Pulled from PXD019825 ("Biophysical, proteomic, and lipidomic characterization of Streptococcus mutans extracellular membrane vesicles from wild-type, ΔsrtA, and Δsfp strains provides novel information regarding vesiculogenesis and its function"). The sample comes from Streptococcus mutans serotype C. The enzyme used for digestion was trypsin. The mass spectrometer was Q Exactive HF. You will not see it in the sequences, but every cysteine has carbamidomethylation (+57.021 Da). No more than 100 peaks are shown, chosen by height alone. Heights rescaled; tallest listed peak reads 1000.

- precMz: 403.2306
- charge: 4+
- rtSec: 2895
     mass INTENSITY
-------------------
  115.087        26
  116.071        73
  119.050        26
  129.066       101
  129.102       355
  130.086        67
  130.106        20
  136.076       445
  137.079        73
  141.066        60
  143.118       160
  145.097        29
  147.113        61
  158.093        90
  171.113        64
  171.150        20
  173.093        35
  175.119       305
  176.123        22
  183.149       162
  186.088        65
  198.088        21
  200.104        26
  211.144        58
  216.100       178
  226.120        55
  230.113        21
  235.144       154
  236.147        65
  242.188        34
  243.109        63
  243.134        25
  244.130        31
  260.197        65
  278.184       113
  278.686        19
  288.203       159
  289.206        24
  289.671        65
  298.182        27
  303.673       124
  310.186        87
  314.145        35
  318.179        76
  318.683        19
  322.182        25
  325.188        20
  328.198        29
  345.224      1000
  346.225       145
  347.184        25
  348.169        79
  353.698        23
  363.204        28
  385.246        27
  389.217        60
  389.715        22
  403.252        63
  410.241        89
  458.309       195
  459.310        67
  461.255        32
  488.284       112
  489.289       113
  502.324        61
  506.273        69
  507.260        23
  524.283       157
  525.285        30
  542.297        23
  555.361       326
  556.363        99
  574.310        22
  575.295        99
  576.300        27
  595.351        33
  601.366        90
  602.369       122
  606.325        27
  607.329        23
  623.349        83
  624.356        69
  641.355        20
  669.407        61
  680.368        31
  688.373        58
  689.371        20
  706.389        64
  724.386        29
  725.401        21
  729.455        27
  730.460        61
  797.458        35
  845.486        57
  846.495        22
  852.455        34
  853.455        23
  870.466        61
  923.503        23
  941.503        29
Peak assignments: 158.09 -> y1-17, 175.12 -> y1, 176.12 -> y1 isotope, 200.10 -> int. AGA, 230.11 -> int. TAG, 243.11 -> int. GAN, 278.18 -> y5^2+, 278.69 -> y5^2+ isotope, 288.20 -> y2, 289.21 -> y2 isotope, 314.15 -> int. AGAN, 325.19 -> int. NPI, 328.20 -> y3-17, 345.22 -> y3, 346.23 -> y3 isotope, 410.24 -> b4-18, 458.31 -> y4, 459.31 -> y4 isotope, 524.28 -> b5-18, 525.29 -> b5-18 isotope, 542.30 -> b5, 555.36 -> y5, 556.36 -> y5 isotope, 623.35 -> b6-18, 624.36 -> b6-18 isotope, 641.36 -> b6, 669.41 -> y6, 797.46 -> y8, 852.46 -> b9-18, 853.46 -> b9-18 isotope, 870.47 -> b9, 923.50 -> b10-18, 941.50 -> b10
Assignment: EGLKNVTAGANPIGIR, 99%
Modifications: none | Chemical formula: C69H120N22O22 | Precursor error: -0.9 ppm | Organism: Streptococcus mutans | Neutral mass: 1608.893 Da | Order not fixed by the main ion series: E1-N5, T7-A8